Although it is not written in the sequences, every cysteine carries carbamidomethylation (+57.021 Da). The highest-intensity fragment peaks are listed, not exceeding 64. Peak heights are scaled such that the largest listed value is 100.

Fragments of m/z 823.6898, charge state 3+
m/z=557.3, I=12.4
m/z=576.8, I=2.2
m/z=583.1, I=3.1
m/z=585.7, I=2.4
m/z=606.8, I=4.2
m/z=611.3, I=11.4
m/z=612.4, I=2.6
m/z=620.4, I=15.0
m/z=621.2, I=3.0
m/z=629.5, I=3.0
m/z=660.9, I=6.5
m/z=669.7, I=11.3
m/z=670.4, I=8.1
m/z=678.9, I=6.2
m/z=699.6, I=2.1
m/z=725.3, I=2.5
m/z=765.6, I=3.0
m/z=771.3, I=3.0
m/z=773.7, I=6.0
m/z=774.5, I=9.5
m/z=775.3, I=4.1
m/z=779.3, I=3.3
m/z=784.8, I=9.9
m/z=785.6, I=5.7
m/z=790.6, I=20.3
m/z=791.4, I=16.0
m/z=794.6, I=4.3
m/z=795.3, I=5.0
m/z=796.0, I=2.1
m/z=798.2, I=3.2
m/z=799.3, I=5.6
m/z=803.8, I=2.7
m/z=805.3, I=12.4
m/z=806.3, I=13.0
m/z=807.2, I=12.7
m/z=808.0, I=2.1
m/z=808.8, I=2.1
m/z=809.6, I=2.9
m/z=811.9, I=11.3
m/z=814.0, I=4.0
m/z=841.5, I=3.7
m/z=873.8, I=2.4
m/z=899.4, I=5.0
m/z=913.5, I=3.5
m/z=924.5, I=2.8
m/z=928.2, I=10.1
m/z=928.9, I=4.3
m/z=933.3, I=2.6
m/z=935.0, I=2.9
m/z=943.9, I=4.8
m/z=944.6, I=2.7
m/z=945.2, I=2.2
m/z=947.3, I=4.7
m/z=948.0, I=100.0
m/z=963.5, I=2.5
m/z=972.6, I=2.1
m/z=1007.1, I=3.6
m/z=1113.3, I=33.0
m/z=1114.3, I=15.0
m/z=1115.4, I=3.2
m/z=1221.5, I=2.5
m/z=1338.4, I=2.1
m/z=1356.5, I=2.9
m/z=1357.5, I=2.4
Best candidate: ETRTSSES[Phospho]IVSVPASSTSGS[Phospho]PSR
Match confidence: 0.45
Lower-ranked matches: ETRTSS[Phospho]ESIVSVPASSTSGS[Phospho]PSR (0.10); ETRTS[Phospho]SESIVSVPASSTSGS[Phospho]PSR (0.10); ETRTSSES[Phospho]IVSVPASSTSGSPS[Phospho]R (0.10)
Localization is not certain.
What each peak is (top candidate): 557.3 = y11^2 or b5-H2O; 606.8 = y12^2; 620.4 = b11-H2O^2; 670.4 = y6; 771.3 = y7; 774.5 = b7-NH3; 775.3 = b7-NH3+i; 806.3 = b15^2; 948.0 = y18^2; 972.6 = b19^2; 1007.1 = b20-H3PO4^2; 1113.3 = y11; 1114.3 = y11+i

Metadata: The sample is from Mus musculus. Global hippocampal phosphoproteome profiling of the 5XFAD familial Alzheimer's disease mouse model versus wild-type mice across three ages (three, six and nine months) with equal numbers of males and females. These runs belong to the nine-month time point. Hippocampus lysed in 2% SDS with protease/phosphatase inhibitors, FASP digestion with LysC/trypsin, C18 desalting, TiO2 phosphopeptide enrichment; 300 ng injected, randomized; NanoAcquity UPLC with Orbitrap Elite LC-MS/MS. Recorded for this sample: material: hippocampus; time: 9 months of age; extract: TiO2-enriched phosphopeptides. Cleaved with trypsin. Acquisition: CID on LTQ Orbitrap Elite. MS2 resolution: low (0.5 m/z tolerance).